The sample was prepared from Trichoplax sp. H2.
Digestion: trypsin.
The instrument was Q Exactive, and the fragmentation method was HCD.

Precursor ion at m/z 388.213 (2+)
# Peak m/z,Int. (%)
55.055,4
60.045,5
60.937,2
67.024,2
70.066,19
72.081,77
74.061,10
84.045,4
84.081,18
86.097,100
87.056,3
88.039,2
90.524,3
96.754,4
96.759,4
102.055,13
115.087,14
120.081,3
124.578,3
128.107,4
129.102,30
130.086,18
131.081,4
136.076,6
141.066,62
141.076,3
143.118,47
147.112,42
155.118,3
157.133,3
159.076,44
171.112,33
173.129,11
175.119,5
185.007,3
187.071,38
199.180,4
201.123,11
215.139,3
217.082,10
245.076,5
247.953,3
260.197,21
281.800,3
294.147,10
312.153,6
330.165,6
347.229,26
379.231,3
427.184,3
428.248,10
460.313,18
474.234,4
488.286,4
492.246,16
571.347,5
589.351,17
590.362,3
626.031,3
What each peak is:
mz,ion
147.112,y1 +K
260.197,y2 +I
347.229,y3 +S
460.313,y4 +L
589.351,y5 +E
187.071,b2 +AD
129.102,y1-H2O
130.086,y1-NH3
571.347,y5-H2O
159.076,a2
312.153,internal ELS-H2O
330.165,internal ELS
60.045,immonium S
84.045,immonium E-H2O
84.081,immonium K-NH3
86.097,immonium L/I
88.039,immonium D
102.055,immonium E
Peptide call: ADELSIK
Estimated probability: 0.98
Other possibilities: nothing close
Chemical formula: C33H58N8O13
Calculated monoisotopic mass: 774.4123 Da
Bond coverage: 5 of 6
Source protein: 60S ribosomal protein L32 (TRIADDRAFT_36930, B3RKJ8)
Order not shown by the fragments: A1-D2